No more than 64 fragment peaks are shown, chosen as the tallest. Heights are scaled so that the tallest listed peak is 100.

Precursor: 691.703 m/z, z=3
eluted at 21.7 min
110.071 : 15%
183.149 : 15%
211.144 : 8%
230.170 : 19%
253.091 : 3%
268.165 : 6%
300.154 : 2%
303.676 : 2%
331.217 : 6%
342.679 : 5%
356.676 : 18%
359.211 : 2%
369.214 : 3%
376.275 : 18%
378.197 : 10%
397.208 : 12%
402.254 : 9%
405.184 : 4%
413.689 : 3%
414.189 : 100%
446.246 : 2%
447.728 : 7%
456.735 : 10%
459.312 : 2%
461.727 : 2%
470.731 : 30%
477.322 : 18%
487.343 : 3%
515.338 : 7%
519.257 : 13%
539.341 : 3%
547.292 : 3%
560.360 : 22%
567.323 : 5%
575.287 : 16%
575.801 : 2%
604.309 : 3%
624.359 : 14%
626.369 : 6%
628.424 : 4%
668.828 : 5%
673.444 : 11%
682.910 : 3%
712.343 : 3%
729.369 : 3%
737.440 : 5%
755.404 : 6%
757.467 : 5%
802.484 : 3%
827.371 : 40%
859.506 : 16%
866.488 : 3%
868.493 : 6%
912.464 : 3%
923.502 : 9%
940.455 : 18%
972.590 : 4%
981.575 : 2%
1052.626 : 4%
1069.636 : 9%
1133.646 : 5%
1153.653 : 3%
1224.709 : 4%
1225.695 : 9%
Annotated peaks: y(1) = 376.275; y(2) = 477.322; y(3) = 624.359; y(4) = 737.440; y(5) = 866.488; y(6) = 923.502; y(8) = 1133.646; y(8)++ = 567.323; b(1) = 359.211; b(2) = 446.246; b(3) = 575.287; b(4) = 712.343; b(4)++ = 356.676; b(5) = 827.371; b(5)++ = 414.189; b(6) = 940.455; b(6)++ = 470.731; b(7)++ = 519.257; b(8)++ = 575.801; b(9)++ = 604.309; b(10)++ = 668.828; y(2)-H2O = 459.312; y(3)-CH4SO = 560.360; y(3)-H2O++ = 303.676; y(4)-CH4SO = 673.444; y(5)-CH4SO = 802.484; y(6)-CH4SO = 859.506; y(7)-CH4SO = 972.590; y(8)-CH4SO = 1069.636; b(5)-H2O++ = 405.184; b(6)-H2O++ = 461.727; a(1) = 331.217; a(3) = 547.292; a(6) = 912.464; int. LP-CO = 183.149; int. LP = 211.144; int. HD = 253.091; int. PLG = 268.165; int. LGE = 300.154; int. PLGE = 397.208; Imm-H = 110.071; whole tag = 230.170
What it could be:
1) (+229.16)-ESEHDLPLGEIM(+15.99)TK(+229.16): 0.99
Mods: a TMT 6/10/11-plex tag on the N-terminus, oxidation on M12 and a TMT 6/10/11-plex tag on K14; Theoretical neutral mass: 2072.0866 Da; Cleavages seen: 13 of 13; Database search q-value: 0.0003; Stretches of unproven order: none

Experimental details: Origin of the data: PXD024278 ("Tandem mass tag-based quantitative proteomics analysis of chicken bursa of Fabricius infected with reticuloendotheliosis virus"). Sample source (organism): Gallus gallus. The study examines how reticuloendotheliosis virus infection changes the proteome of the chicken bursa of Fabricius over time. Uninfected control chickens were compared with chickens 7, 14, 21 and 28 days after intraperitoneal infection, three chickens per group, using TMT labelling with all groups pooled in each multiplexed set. Experimental condition: strain: specific-pathogen-free chicken; material: bursa of Fabricius; fraction: 5. Proteins were proteolysed with trypsin. The instrument in this experiment was Q Exactive Plus; ions were fragmented by HCD.